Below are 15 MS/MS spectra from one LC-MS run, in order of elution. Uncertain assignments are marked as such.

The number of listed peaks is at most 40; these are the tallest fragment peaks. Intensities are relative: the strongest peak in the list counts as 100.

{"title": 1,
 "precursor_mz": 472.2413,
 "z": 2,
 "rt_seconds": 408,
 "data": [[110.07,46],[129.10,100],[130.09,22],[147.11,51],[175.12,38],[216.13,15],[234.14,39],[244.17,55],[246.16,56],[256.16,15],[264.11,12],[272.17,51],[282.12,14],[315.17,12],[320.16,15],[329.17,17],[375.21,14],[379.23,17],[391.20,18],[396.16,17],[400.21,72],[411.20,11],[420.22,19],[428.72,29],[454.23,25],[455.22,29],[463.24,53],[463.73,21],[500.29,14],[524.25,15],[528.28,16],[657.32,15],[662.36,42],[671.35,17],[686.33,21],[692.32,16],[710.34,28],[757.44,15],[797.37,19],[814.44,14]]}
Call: SGHNKWSK, probability 0.99
PTMs: none; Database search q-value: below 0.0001
Annotated peaks: 129.10 is y1-H2O, 400.21 is y6^2, 463.24 is precursor-H2O^2, 147.11 is y1, 110.07 is Imm-H, 662.36 is y5, 234.14 is y2, 428.72 is y7^2, 710.34 is b6, 130.09 is y1-NH3, 463.73 is precursor-NH3^2, 797.37 is b7, 420.22 is y3, 391.20 is y6-H2O^2, 396.16 is b4, 692.32 is b6-H2O, 216.13 is y2-H2O, 282.12 is b3, 264.11 is b3-H2O

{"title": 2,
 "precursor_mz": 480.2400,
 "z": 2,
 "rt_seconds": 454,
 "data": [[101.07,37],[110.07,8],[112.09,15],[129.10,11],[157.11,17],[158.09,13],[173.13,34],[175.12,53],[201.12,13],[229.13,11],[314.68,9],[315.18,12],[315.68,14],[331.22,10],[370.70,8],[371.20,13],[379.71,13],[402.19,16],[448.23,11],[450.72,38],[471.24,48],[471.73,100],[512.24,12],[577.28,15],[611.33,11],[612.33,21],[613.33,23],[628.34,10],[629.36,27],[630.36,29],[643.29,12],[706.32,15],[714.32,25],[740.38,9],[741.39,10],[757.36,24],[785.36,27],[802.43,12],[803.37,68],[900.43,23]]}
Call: RPEEMAAR, probability 0.99
PTMs: none; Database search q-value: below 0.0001
Annotated peaks: 471.73 is precursor-NH3^2, 803.37 is y7, 175.12 is y1, 471.24 is precursor-H2O^2, 785.36 is b7, 714.32 is b6, 757.36 is a7, 157.11 is y1-H2O, 402.19 is y7^2, 577.28 is y5, 706.32 is y6, 112.09 is Imm-R-NH3, 158.09 is y1-NH3, 643.29 is b5, 512.24 is b4, 229.13 is y2-NH3, 448.23 is y4

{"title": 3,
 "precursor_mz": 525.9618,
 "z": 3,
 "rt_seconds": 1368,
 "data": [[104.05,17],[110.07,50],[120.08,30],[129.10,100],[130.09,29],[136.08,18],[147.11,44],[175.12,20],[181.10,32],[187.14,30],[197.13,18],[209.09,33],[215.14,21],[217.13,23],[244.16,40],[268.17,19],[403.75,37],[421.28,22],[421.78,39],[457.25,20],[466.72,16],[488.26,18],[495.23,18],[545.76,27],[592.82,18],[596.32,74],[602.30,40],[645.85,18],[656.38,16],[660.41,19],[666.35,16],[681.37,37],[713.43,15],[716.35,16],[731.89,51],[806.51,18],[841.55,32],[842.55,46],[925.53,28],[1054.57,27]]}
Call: ITAVHEAGHAICLLK, probability 0.99
PTMs: none; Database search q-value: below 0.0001
Annotated peaks: 129.10 is y1-H2O, 596.32 is y11^2, 731.89 is y14^2, 110.07 is Imm-H, 147.11 is y1, 602.30 is b12^2, 681.37 is y13^2, 187.14 is y3^2, 130.09 is y1-NH3, 925.53 is y9, 1054.57 is y10, 215.14 is b2, 268.17 is b3-H2O, 660.41 is y6, 488.26 is y14^3, 197.13 is b2-H2O, 645.85 is y12^2

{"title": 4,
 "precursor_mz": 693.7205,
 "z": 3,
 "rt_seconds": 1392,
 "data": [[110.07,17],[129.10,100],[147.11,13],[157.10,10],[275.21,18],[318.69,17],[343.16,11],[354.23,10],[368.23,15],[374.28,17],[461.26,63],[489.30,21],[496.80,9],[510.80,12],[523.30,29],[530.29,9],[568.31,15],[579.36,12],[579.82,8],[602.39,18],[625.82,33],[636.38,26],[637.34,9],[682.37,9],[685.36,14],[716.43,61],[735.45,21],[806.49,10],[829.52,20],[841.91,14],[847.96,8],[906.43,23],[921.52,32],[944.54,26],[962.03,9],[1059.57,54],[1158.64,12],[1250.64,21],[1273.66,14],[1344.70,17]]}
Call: GVKTHLVADVDDINIDVKK, probability 0.99
PTMs: none; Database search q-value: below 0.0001
Annotated peaks: 129.10 is a2, 461.26 is b9^2, 716.43 is y6, 1059.57 is y9, 625.82 is b12^2, 921.52 is b9, 523.30 is b5, 636.38 is b6, 944.54 is y8, 489.30 is y4, 1250.64 is b12, 735.45 is b7, 829.52 is y7, 275.21 is y2, 602.39 is y5, 318.69 is b6^2, 374.28 is y3, 1344.70 is y12, 110.07 is Imm-H, 368.23 is b7^2, 568.31 is b11^2, 1273.66 is y11, 147.11 is y1, 510.80 is b10^2, 1158.64 is y10, 343.16 is int DIN, 806.49 is b8, 157.10 is b2, 530.29 is y9^2, 682.37 is b13^2, 962.03 is y17^2, 579.82 is y10^2

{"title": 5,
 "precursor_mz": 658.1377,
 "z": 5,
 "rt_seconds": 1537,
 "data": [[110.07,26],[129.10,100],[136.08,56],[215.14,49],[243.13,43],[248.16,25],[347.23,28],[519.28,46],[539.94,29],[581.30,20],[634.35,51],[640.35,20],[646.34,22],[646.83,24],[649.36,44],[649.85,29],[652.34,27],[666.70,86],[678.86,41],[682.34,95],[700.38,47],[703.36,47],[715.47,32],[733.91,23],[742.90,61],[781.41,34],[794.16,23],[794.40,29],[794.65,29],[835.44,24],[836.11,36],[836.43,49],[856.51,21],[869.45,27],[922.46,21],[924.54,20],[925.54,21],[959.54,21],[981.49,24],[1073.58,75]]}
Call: IGYHDWIRLHNPDYGKKPSEVVYGDVTK, probability 0.90
PTMs: none; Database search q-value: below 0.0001
Annotated peaks: 129.10 is y1-H2O, 682.34 is y6, 136.08 is Imm-Y, 703.36 is b11^2, 519.28 is y5, 781.41 is y7, 539.94 is b13^3, 347.23 is y3, 110.07 is Imm-H, 248.16 is y2, 835.44 is y15^2, 646.34 is b10^2

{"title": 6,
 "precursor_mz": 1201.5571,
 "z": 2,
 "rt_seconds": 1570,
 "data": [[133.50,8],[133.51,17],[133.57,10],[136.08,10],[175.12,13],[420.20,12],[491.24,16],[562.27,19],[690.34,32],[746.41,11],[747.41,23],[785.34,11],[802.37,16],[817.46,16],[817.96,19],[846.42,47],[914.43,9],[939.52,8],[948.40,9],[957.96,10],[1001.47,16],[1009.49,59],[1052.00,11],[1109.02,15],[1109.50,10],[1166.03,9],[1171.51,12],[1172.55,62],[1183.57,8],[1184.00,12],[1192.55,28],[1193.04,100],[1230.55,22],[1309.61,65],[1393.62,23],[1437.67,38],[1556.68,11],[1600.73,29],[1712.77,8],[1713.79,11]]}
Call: ANNTSSNLYQHYYGVQAAMNR, probability 0.99
PTMs: none; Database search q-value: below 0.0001
Annotated peaks: 1193.04 is precursor-NH3^2, 1309.61 is y11, 1172.55 is y10, 1009.49 is y9, 846.42 is y8, 1437.67 is y12, 690.34 is y6, 1600.73 is y13, 1192.55 is precursor-H2O^2, 1393.62 is b12, 1230.55 is b11, 562.27 is y5, 491.24 is y4, 802.37 is b8, 1001.47 is y17^2, 1109.02 is y19^2, 175.12 is y1, 420.20 is y3, 785.34 is b8-NH3, 1556.68 is b13, 1052.00 is y18^2, 957.96 is y16^2, 136.08 is Imm-Y, 1166.03 is y20^2, 914.43 is y15^2, 1712.77 is b15

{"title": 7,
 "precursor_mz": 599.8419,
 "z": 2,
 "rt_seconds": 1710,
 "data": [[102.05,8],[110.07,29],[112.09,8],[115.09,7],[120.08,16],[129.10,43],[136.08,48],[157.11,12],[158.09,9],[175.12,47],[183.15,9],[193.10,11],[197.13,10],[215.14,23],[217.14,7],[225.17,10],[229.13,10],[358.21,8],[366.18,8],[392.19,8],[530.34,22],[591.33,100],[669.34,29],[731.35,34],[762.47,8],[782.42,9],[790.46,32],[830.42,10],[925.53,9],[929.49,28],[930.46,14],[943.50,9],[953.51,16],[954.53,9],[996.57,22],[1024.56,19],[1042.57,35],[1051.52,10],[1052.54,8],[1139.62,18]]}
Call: RLFLPYYAR, probability 0.99
PTMs: none; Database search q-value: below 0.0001
Annotated peaks: 591.33 is precursor-NH3^2, 136.08 is Imm-Y, 175.12 is y1, 1042.57 is y8, 790.46 is b6, 669.34 is y5, 929.49 is y7, 996.57 is a8, 530.34 is b4, 1024.56 is b8, 120.08 is Imm-F, 157.11 is y1-H2O, 229.13 is y2-NH3, 158.09 is y1-NH3, 782.42 is y6, 392.19 is y3-NH3, 358.21 is int FLP, 112.09 is Imm-R-NH3

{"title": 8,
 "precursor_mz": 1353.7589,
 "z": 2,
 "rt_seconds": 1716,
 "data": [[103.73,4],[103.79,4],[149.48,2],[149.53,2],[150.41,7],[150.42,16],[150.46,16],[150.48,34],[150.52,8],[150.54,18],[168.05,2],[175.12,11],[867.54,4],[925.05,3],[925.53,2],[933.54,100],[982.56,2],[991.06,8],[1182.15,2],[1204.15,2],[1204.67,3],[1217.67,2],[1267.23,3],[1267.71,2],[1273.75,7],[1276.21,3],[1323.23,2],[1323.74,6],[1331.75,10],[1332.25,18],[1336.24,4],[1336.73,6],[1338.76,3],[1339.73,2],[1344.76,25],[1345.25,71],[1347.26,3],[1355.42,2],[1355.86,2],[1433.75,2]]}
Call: VSLPLSEDHSVLRPAHTPGLIAAAVR, probability 0.60; alternatively another sequence or form, probability 0.40
Annotated peaks: 933.54 is y18^2, 1345.25 is precursor-NH3^2, 1344.76 is precursor-H2O^2, 175.12 is y1, 991.06 is y19^2, 1273.75 is y13, 867.54 is y9, 925.05 is y18-NH3^2, 1433.75 is b13, 982.56 is y19-NH3^2, 1204.15 is y23^2

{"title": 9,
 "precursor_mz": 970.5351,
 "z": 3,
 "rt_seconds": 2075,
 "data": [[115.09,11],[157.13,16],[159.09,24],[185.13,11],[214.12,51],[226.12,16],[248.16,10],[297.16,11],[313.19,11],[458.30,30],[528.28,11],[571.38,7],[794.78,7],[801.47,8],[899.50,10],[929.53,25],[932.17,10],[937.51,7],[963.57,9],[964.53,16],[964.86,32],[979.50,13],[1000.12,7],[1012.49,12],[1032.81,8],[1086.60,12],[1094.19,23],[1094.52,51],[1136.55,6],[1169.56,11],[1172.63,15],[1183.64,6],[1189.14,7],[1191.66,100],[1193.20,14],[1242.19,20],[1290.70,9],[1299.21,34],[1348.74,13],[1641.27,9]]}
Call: VNVNTPITITGRHVEVTDAIREFVTK, probability 0.90
PTMs: none; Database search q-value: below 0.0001
Annotated peaks: 1191.66 is y21^2, 214.12 is b2, 1299.21 is y23^2, 964.86 is precursor-NH3^3, 1242.19 is y22^2, 964.53 is precursor-H2O^3, 157.13 is int AI-CO, 1348.74 is y24^2, 1086.60 is y19^2, 528.28 is b5, 185.13 is int AI, 313.19 is b3, 248.16 is y2, 899.50 is y24^3, 963.57 is y8, 1290.70 is y23-NH3^2, 937.51 is y25^3

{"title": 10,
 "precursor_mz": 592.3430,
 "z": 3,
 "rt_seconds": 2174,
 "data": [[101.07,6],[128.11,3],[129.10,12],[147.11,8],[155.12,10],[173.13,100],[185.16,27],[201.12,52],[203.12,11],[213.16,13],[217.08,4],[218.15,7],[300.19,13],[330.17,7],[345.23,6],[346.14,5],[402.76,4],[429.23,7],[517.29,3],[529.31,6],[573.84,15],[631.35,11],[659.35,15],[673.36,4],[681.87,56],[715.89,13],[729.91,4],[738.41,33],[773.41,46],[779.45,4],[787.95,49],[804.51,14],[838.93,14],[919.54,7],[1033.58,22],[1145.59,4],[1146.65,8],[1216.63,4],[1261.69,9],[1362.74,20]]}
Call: TVVITDINDFRLGLAK, probability 0.99
PTMs: none; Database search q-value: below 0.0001
Annotated peaks: 173.13 is a2, 681.87 is y12^2, 201.12 is b2, 787.95 is y14^2, 738.41 is y13^2, 185.16 is int VI-CO, 1033.58 is y9, 1362.74 is y12, 573.84 is y10^2, 804.51 is y7, 213.16 is int VI, 300.19 is b3, 129.10 is y1-H2O, 631.35 is y11^2, 1261.69 is y11, 147.11 is y1, 1146.65 is y10, 429.23 is int VITD, 919.54 is y8, 330.17 is int ITD, 218.15 is y2, 217.08 is int TD, 402.76 is y7^2, 673.36 is y12-NH3^2, 517.29 is y9^2

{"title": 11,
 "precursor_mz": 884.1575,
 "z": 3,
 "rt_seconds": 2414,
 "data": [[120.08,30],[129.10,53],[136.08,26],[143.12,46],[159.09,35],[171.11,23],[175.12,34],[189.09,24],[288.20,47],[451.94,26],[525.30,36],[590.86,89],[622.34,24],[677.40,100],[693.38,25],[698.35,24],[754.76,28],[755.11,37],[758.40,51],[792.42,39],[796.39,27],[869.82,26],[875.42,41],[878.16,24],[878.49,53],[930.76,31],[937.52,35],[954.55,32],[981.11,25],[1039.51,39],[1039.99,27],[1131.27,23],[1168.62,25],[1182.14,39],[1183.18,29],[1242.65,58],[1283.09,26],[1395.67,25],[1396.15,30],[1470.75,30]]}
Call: ATTDRANQIGTLLDILPGQVRELR, probability 0.90
PTMs: none; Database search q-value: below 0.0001
Annotated peaks: 590.86 is y10^2, 1242.65 is b12, 878.49 is precursor-NH3^3, 288.20 is y2, 1182.14 is b22^2, 792.42 is b15^2, 937.52 is y8-NH3, 175.12 is y1, 954.55 is y8, 1470.75 is b14, 878.16 is precursor-H2O^3

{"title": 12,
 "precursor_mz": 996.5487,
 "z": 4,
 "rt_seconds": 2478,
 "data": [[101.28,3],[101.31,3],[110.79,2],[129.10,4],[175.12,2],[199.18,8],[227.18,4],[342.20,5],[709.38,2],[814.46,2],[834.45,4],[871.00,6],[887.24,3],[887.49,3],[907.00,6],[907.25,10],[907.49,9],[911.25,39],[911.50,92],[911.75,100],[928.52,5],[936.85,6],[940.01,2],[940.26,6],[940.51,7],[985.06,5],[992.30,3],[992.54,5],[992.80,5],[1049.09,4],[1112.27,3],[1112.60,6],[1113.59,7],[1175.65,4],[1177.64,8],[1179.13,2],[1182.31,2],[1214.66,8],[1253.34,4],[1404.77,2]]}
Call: LLDPPLHEFLPQTKEQQLDLAQKIGMPVEVIMRR, probability 0.90
PTMs: none; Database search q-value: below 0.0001
Annotated peaks: 911.75 is y31^4 2nd isotope, 911.50 is y31^4 isotope, 911.25 is y31^4, 1177.64 is y20^2, 1214.66 is y31^3, 199.18 is a2, 940.51 is y32^4 2nd isotope, 1113.59 is y9-NH3, 940.26 is y32^4 isotope, 1112.60 is y9-H2O, 871.00 is y15^2, 936.85 is y24^3, 992.54 is precursor-NH3^4 isotope, 985.06 is y17^2, 992.80 is precursor-NH3^4 2nd isotope, 928.52 is y16^2, 342.20 is b3, 1175.65 is b10, 1049.09 is y18^2, 227.18 is b2, 1112.27 is y28^3, 992.30 is precursor-NH3^4, 175.12 is y1, 1182.31 is y30^3, 814.46 is y14^2, 940.01 is y32^4, 1404.77 is y24^2

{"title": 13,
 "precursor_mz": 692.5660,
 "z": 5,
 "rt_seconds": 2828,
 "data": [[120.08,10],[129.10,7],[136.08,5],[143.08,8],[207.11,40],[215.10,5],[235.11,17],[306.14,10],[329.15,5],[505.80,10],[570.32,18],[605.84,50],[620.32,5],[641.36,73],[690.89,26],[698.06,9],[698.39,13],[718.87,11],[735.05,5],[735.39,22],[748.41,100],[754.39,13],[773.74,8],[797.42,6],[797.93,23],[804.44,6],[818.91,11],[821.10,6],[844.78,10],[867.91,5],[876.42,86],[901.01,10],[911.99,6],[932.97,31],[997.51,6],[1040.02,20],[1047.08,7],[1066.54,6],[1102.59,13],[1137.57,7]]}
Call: LSLHMLGREPSTNAEDLVDVAAEIAMGRPLPR, probability 0.90
PTMs: none; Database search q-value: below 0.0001
Annotated peaks: 748.41 is y14^2, 876.42 is b16^2, 641.36 is y12^2, 605.84 is y11^2, 932.97 is b17^2, 690.89 is y13^2, 1040.02 is b19^2, 570.32 is y10^2, 754.39 is b14^2, 818.91 is b15^2, 718.87 is b13^2, 505.80 is y9^2, 143.08 is int AA, 911.99 is y17^2, 867.91 is b16-NH3^2, 215.10 is int VD
Another precursor seems to contribute: SFAAADPLTDKIGQNVADFLAADMKR, charge 4, m/z 692.10; its peaks: 235.11 is b2, 306.14 is b3, 620.32 is y5, 804.44 is y7, 1066.54 is y9, 1137.57 is y10

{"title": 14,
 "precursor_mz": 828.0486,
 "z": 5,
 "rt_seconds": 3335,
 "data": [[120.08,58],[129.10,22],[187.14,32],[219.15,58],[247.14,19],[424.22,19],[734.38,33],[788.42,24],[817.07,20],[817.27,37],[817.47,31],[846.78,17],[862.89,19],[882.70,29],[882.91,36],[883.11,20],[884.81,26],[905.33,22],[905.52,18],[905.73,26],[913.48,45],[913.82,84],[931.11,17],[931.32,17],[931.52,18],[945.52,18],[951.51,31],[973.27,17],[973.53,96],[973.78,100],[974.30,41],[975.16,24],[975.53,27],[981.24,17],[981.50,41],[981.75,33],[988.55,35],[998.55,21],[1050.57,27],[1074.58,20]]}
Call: FVNGLRVTTPEAISIVERTLSGTINPGLVQMFRDYGGK, probability 0.60; alternatively another sequence or form, probability 0.40
Annotated peaks: 913.82 is y25^3 isotope, 219.15 is a2, 120.08 is Imm-F, 913.48 is y25^3, 988.55 is b9, 734.38 is y13^2, 129.10 is y1-H2O, 247.14 is b2, 424.22 is y4, 846.78 is y23^3

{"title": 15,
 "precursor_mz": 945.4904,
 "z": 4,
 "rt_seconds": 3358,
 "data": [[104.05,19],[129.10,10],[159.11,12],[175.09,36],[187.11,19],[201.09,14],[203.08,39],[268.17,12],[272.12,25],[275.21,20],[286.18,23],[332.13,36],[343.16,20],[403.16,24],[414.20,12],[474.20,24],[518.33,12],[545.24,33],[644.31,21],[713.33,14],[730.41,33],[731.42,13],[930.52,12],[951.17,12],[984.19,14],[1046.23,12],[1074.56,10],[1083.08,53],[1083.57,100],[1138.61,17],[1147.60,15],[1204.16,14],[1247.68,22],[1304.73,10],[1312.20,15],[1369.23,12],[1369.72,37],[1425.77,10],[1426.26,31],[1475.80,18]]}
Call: MAEAAAVSVVLDESLQPFMEKIDGVFASLPDKDKK, probability 0.90
PTMs: none; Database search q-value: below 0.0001
Annotated peaks: 203.08 is b2, 332.13 is b3, 175.09 is a2, 545.24 is b6, 730.41 is y6, 272.12 is int AEA, 403.16 is b4, 474.20 is b5, 286.18 is int VSV, 644.31 is b7, 343.16 is int AEAA, 275.21 is y2, 104.05 is Imm-M, 187.11 is y3-NH3^2, 201.09 is int AE, 713.33 is b8-H2O, 930.52 is y8, 268.17 is int VSV-H2O, 518.33 is y4, 1074.56 is y19-NH3^2, 129.10 is y1-H2O

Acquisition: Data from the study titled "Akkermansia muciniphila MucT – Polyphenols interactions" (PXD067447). Material from Akkermansia muciniphila ATCC BAA-835 was analysed. The sample was digested using trypsin. The peptide ions were fragmented by HCD; the mass spectrometer was Orbitrap Exploris 480.